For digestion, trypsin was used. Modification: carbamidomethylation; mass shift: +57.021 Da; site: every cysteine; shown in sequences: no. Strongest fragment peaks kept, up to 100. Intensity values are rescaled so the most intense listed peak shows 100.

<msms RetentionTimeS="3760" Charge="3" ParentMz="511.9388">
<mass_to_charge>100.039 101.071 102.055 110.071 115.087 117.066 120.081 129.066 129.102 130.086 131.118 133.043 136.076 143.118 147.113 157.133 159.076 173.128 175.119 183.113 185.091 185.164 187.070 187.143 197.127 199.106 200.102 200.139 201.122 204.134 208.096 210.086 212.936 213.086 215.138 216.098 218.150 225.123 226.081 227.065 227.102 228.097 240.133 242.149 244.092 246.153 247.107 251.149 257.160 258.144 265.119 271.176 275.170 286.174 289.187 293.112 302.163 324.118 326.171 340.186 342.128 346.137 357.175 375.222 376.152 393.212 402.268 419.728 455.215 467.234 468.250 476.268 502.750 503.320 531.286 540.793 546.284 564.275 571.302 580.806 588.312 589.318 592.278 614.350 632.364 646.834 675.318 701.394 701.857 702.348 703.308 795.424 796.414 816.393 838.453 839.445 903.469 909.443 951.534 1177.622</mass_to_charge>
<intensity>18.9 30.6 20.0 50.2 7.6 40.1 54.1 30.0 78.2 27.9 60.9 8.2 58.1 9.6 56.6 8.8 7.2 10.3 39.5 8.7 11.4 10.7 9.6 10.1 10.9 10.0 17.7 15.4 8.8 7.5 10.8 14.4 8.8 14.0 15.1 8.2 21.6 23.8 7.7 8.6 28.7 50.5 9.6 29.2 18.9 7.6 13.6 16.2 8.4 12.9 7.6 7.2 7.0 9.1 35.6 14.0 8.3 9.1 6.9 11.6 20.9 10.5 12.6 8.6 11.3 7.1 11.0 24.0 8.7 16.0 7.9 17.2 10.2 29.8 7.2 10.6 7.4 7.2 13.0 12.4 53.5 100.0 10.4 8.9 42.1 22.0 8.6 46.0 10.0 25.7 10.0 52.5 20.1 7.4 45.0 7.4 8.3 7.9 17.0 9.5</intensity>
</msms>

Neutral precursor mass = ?
Taking the proton mass 1.00728 off the m/z and then multiplying by 3 gives 1532.795 Da.

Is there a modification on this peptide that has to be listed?
No, there is none to report.

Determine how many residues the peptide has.
It has 13 residues.

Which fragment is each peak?
  147.113 y1 +K
  275.170 y2 +Q
  531.286 y4 +QQ
  588.312 y5 +G
  701.394 y6 +L
  838.453 y7 +H
  419.728 y7 2+
  951.534 y8 +L
  476.268 y8 2+
  540.793 y9 2+ +E
  1177.622 y10 +P
  589.318 y10 2+
  393.212 y10 3+
  646.834 y11 2+ +D
  242.149 b2 +LQ
  357.175 b3 +D
  129.102 y1-H2O
  130.086 y1-NH3
  257.160 y2-H2O
  258.144 y2-NH3
  580.806 y10-NH3 2+
  701.857 y12-H2O 2+
  702.348 y12-NH3 2+
  225.123 b2-NH3
  816.393 b7-NH3
  324.118 int. DPE-H2O
  340.186 int. PEL
  342.128 int. DPE
  455.215 int. DPEL
  101.071 imm(Q)
  102.055 imm(E)
  110.071 imm(H)

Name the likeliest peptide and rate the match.
LQDPELHLGQQQK 0.99